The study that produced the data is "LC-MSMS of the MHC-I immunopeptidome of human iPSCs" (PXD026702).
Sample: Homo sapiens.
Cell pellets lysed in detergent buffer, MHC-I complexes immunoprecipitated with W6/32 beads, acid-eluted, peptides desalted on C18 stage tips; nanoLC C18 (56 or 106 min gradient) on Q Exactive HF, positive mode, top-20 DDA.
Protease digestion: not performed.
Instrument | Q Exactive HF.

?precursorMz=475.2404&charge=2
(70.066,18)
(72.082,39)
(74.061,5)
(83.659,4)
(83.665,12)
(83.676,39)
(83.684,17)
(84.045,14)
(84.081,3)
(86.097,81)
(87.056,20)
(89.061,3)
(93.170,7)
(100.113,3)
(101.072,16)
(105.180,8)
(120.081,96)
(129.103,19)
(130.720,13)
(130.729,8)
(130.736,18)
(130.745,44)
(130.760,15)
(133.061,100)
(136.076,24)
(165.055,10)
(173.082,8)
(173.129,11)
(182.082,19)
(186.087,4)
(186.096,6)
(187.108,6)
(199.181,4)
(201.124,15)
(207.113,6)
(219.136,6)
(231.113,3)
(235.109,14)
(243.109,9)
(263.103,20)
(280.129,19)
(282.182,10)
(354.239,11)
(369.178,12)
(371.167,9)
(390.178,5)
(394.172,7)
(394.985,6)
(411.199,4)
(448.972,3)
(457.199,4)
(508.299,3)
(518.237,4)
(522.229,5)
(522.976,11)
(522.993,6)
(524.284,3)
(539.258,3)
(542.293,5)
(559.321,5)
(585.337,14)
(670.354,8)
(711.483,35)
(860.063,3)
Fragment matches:
y1 133.061
y2 280.129
b2 201.124
b6 542.293
b7 670.354
y2-NH3 263.103
y3-H2O 390.178
y4-H2O 518.237
b3-H2O 282.182
b6-H2O 524.284
a2 173.129
internal-GQ 186.087
internal-SV 187.108
internal-GGQ 243.109
internal-GGQQ 371.167
imm(V) 72.082
imm(Q-NH3) 84.045
imm(L/I) 86.097
imm(N) 87.056
imm(Q) 101.072
imm(F) 120.081
Suggested sequence: LSVGGQQFN (highly likely)
Mods: none; Formula: C41H64N12O14; Monoisotopic mass: 948.4665 Da; Precursor error: -0.3 ppm; Share of listed intensity explained: 51%; Bond coverage: 4 of 8; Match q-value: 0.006; From protein: Double-stranded RNA-binding protein Staufen homolog 1 (STAU1, O95793); Location: 131-139; Precursor neutral mass: 948.466 Da; Order not shown by the fragments: L1-S2, V3-Q6